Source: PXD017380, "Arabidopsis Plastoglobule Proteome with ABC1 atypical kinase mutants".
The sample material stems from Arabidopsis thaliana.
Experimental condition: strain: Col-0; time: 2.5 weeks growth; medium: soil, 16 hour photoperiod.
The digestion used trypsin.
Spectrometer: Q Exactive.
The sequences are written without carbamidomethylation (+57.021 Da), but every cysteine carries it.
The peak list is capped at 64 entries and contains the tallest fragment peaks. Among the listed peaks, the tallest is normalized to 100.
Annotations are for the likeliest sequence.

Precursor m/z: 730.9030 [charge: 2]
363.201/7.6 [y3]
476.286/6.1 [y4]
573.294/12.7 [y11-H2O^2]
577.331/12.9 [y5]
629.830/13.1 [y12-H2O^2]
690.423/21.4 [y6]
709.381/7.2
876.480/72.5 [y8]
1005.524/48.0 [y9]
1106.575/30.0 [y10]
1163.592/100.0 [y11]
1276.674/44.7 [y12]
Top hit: IALGTEGELTLTSR (prob. 99%)
Mods: none; Molecular formula: C62H109N17O23; Error: +2.2 ppm; Intensity explained: 98%; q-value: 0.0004; Organism: Arabidopsis thaliana; Residues whose order the peaks leave open: I1-A2, G7-E8, T12-R14